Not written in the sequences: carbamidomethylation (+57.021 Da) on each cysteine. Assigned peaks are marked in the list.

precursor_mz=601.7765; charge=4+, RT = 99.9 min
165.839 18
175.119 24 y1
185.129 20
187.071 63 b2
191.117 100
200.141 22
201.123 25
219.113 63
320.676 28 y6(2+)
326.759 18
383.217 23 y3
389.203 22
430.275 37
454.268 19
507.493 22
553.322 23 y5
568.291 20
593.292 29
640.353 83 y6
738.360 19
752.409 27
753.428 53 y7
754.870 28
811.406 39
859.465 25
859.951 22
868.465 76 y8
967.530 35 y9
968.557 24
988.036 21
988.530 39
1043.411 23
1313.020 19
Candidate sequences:
1. ADAGMFDVSHM[Oxidation]CVVDLSGIHAR - 45%
2. ADAGM[Oxidation]FDVSHMCVVDLSGIHAR - 40%
Organism: Cupriavidus metallidurans | Precursor neutral mass: 2403.077 Da

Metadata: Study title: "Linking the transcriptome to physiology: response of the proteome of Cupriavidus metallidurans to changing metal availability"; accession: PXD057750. Organism of origin: Cupriavidus metallidurans CH34. Digestion protease: trypsin. Note that the data were acquired on Orbitrap Exploris 480 with HCD fragmentation.